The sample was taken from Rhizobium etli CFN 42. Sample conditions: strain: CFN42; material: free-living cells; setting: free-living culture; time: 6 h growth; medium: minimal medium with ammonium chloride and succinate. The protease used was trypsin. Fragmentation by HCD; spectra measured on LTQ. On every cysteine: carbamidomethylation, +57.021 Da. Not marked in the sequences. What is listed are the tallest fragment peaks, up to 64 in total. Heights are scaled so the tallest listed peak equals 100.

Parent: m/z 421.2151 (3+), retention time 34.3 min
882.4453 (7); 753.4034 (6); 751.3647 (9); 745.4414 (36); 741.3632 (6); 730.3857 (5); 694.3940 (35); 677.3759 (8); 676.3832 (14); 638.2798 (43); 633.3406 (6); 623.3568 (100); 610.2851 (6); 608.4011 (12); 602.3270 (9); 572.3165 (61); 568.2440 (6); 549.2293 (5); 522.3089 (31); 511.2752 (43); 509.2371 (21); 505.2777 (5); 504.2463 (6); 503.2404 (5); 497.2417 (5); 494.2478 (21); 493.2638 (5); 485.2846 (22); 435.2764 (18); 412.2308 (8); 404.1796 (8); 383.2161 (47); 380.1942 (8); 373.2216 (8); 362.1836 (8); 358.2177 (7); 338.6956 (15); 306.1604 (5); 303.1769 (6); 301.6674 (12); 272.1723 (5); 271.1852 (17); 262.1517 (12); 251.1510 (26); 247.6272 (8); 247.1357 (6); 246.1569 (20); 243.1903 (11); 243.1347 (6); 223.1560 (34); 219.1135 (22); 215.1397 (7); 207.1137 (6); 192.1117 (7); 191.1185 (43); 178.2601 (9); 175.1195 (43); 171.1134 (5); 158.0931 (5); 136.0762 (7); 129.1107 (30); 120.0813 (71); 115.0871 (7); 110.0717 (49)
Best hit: HIEEEIQHAR
Confidence: very high, 99%
Molecular formula: C53H84N18O18
Precursor error: +1.9 ppm
Share of listed intensity explained: 37%
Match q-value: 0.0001
Species: Rhizobium etli
Measured neutral mass: 1260.623 Da
Residues the ladder does not order: H1-I2
Peak assignments: 110.0717 is H immonium | 158.0931 is y(1)-NH3 | 175.1195 is y(1) | 192.1117 is y(3)^2+ | 223.1560 is a(2) | 246.1569 is y(2) | 247.6272 is y(4)-NH3^2+ | 251.1510 is b(2) | 362.1836 is b(3)-H2O | 380.1942 is b(3) | 383.2161 is y(3) | 493.2638 is y(4)-H2O | 494.2478 is y(4)-NH3 | 497.2417 is y(8)-H2O^2+ | 509.2371 is b(4) | 511.2752 is y(4) | 610.2851 is a(5) | 638.2798 is b(5) | 751.3647 is b(6) | 753.4034 is y(6) | 882.4453 is y(7)